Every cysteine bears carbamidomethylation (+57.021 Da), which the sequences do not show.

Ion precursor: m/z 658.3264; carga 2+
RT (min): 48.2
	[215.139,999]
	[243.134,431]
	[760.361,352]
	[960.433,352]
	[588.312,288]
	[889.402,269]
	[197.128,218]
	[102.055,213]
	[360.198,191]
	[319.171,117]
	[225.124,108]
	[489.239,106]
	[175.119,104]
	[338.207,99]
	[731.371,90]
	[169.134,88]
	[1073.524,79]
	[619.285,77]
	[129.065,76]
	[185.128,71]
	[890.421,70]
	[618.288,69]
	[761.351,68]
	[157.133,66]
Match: ELLAEGDVEGAGR
How sure: 0.99
Modifications: none | Intensity explained: 83% | Cleavages seen: 8 of 12 | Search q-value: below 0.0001 | Measured neutral mass: 1314.638 Da
Assigned peaks: 175.12 y1; 360.20 y4; 489.24 y5; 588.31 y6; 760.36 y8; 889.40 y9; 960.43 y10; 1073.52 y11; 243.13 b2; 225.12 b2-H2O; 338.21 b3-H2O; 102.06 a1; 215.14 a2; 129.07 internal-GA; 157.13 internal-LA-CO; 185.13 internal-LA

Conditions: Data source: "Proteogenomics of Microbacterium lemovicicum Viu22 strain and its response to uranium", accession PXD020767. The sample material stems from Microbacterium sp. LEw-1055. Recorded for this sample: strain: Viu22. Digestion of the proteins employed trypsin. The peptides were measured on Q Exactive HF.